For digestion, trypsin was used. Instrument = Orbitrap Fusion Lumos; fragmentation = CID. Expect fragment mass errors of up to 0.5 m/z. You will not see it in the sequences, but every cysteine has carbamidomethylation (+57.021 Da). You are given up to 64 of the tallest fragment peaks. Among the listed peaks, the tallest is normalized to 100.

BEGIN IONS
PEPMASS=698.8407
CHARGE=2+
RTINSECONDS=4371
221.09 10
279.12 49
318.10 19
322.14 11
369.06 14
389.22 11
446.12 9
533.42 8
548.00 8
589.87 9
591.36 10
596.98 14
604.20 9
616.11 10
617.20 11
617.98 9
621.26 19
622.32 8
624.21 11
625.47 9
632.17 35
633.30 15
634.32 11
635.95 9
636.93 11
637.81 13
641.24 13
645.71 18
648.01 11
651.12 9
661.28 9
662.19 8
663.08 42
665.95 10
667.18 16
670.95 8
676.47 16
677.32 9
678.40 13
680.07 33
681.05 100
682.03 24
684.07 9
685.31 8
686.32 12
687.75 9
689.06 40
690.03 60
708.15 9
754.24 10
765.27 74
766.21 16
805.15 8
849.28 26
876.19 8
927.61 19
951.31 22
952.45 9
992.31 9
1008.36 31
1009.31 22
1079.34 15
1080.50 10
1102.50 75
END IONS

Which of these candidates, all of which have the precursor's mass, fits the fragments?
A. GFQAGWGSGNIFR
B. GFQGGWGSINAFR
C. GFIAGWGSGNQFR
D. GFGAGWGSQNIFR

C fits best.

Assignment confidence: 99%
Ions assigned: 318.10: b3; 322.14: y2; 389.22: b4; 446.12: b5; 604.20: y5-NH3 or a6; 621.26: y5; 622.32: y5 M+1; 632.17: b6; 633.30: b6 M+1; 661.28: a7 or y12-H2O++; 690.03: precursor-H2O++; 708.15: y6; 765.27: y7; 766.21: y7 M+1; 951.31: y8; 952.45: y8 M+1; 1008.36: y9; 1009.31: y9 M+1; 1079.34: y10; 1080.50: y10 M+1